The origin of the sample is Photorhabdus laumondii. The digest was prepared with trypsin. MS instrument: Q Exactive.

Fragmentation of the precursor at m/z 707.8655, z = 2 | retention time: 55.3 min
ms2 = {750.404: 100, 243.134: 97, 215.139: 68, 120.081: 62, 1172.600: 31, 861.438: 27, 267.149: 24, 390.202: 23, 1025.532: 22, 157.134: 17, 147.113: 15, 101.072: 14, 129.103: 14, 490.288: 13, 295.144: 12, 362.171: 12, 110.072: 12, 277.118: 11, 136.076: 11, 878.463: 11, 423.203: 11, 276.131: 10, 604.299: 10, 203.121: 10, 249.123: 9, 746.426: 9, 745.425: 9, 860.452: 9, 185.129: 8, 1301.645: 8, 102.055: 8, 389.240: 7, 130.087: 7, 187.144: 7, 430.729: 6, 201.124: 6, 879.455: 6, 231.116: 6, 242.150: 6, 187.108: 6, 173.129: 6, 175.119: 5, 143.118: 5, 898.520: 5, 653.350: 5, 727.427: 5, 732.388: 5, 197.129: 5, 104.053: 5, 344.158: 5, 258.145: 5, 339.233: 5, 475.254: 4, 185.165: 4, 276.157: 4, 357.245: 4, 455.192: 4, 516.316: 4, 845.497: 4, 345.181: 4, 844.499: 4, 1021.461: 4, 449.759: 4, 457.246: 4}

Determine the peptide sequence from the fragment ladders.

Precursor m/z = 707.8655, charge = 2+, neutral mass = 1413.716 Da.

y series, read from the C-terminus, beginning at water plus a proton (19.018):
y1 147.113: +128.095 = K
y2 276.157: +129.044 = E
y3 389.240: +113.083 = L/I
y4 490.288: +101.048 = T
y5 653.350: +163.062 = Y
y6 750.404: +97.054 = P
y7 878.463: +128.059 = Q
y8 1025.532: +147.069 = F
y9 1172.600: +147.068 = F
y10 1301.645: +129.045 = E
Step from the final y ion to the whole peptide (MH+): 113.08 = L/I

b ladder, starting at 1.007 for a proton, read from the N-terminus:
b2 243.134: +242.127 = a gap consistent with E + L/I, or K + N
b3 390.202: +147.068 = F

Assigned peptide IEFFQPYTLEK, theoretical mass 1413.718 Da. The steps do not tell L from I, so the letters chosen there are not shown by the ladders.

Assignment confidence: secure, 99%
Fragment matches: y6 at 750.404, b2 at 243.134, a2 at 215.139, F immonium at 120.081, y9 at 1172.600, y7-NH3 at 861.438, FF-CO internal at 267.149, b3 at 390.202, y8 at 1025.532, y1 at 147.113, Q immonium at 101.072, y1-H2O at 129.103, y4 at 490.288, FF internal at 295.144, PYT internal at 362.171, EF internal at 277.118, Y immonium at 136.076, y7 at 878.463, FFQ internal at 423.203, FQ internal at 276.131, PYTLE internal at 604.299, EF-CO internal at 249.123, y7-H2O at 860.452, y10 at 1301.645, E immonium at 102.055, y3 at 389.240, y1-NH3 at 130.087, y7-H2O²⁺ at 430.729, y7 M+1 at 879.455, y5 at 653.350, y6-H2O at 732.388, PYT-H2O internal at 344.158, y2-H2O at 258.145, PYTL internal at 475.254, y2 at 276.157